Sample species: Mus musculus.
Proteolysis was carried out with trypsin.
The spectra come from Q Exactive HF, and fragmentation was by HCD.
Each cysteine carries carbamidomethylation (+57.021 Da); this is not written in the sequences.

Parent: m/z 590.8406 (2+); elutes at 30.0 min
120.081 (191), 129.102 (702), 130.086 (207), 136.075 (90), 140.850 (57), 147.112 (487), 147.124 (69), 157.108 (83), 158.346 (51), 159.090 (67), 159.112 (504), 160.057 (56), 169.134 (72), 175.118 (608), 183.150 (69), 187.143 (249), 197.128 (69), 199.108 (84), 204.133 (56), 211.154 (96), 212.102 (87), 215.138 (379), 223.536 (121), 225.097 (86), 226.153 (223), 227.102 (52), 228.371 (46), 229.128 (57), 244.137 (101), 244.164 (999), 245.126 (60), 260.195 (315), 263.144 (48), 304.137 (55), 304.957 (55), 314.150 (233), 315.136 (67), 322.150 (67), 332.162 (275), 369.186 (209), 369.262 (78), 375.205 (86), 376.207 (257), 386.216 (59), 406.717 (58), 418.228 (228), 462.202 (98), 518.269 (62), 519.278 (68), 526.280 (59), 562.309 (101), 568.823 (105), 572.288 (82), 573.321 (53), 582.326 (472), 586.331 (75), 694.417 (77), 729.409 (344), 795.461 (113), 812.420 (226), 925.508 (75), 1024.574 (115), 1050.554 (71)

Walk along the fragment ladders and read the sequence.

The precursor appears at m/z 590.8406 with charge 2+; its neutral mass is 1179.667 Da.

y fragments, read from the C-terminus, starting with one water and one proton (19.018):
y1 175.118: +156.100 = R
y3 386.216: +211.098 = a mass that would fit N + P
y5 586.331: +200.115 = a mass that would fit L/I + S, or T + V
y7 812.420: +226.089 = a mass that would fit E + P
y8 925.508: +113.088 = L/I
y9 1024.574: +99.066 = V
Mass difference, last y ion to MH+: 156.10 = R

Take a proton (1.007) as the start and read the b series from the N-terminus:
b? 369.262: +368.255 = a gap (residues unknown)
b? 694.417: +325.155 = a gap (residues unknown)
b? 795.461: +101.044 = T
Taking water and the last b ion from MH+ leaves 367.20 = a gap (residues unknown)

The complement of y 586.331 lies 99.07 from b 694.417: V

That gives RVL[226.089 Da]VT[211.098 Da]R; these steps do not settle the rest. L = Leu or Ile.

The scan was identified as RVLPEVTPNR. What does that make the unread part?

PE weighs 226.095, for the gap of 226.089.
PN weighs 211.096, for the gap of 211.098.
Whole peptide: calculated 1179.672 Da, measured 1179.667.

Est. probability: 0.99
Labelled peaks: 175.118 y1 | 386.216 y3 | 586.331 y5 | 812.420 y7 | 406.717 y7(2+) | 925.508 y8 | 1024.574 y9 | 369.262 b3 | 694.417 b6 | 795.461 b7 | 157.108 y1-H2O | 369.186 y3-NH3 | 582.326 parent-NH3(2+)